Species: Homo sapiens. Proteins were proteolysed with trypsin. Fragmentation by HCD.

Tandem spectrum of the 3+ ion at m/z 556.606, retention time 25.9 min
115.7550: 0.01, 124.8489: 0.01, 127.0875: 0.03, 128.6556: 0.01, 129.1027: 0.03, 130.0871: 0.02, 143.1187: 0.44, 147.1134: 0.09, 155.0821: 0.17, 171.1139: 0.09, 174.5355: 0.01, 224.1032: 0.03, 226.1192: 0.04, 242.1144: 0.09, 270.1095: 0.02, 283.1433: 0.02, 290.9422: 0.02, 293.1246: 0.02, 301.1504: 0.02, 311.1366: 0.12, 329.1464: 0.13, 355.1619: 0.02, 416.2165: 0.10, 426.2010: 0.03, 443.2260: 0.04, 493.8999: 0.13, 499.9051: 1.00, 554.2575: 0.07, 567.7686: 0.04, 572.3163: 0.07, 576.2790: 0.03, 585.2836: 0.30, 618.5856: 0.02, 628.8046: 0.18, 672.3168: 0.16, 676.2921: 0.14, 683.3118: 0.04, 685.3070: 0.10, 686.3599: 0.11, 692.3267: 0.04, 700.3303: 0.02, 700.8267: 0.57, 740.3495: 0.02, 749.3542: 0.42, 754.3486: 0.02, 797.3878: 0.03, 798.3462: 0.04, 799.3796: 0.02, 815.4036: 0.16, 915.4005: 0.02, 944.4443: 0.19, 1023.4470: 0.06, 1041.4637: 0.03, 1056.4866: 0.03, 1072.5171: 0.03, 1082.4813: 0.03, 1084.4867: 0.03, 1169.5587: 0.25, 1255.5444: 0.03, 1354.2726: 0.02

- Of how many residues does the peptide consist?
  Peptide length = 16 residues.

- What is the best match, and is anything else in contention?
  GLPGSSPQQ(+0.98)ENRPGDK
Certainty: 95%
Lower-ranked matches: -

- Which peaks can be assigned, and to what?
  127.0875 (int PG-CO), 129.1027 (y(1)-H2O), 130.0871 (y(1)-NH3), 143.1187 (a(2)), 147.1134 (y(1)), 155.0821 (int PG), 171.1139 (b(2)), 224.1032 (int PGS-H2O), 226.1192 (int PQ), 242.1144 (int PGS), 270.1095 (int PGD), 301.1504 (y(3)-H2O), 329.1464 (int PGSS), 355.1619 (int PQQ(+0.98)), 416.2165 (y(4)), 426.2010 (int PGSSP), 499.9051 (y(14)^3+), 554.2575 (int PGSSPQ), 572.3163 (y(5)), 576.2790 (y(10)-H2O^2+), 585.2836 (y(10)^2+), 628.8046 (y(11)^2+), 672.3168 (y(12)^2+), 686.3599 (y(6)), 700.8267 (y(13)^2+), 740.3495 (y(14)-H2O^2+), 749.3542 (y(14)^2+), 754.3486 (int PQQ(+0.98)ENR), 797.3878 (y(7)-H2O), 815.4036 (y(7)), 944.4443 (y(8)), 1072.5171 (y(9)), 1169.5587 (y(10))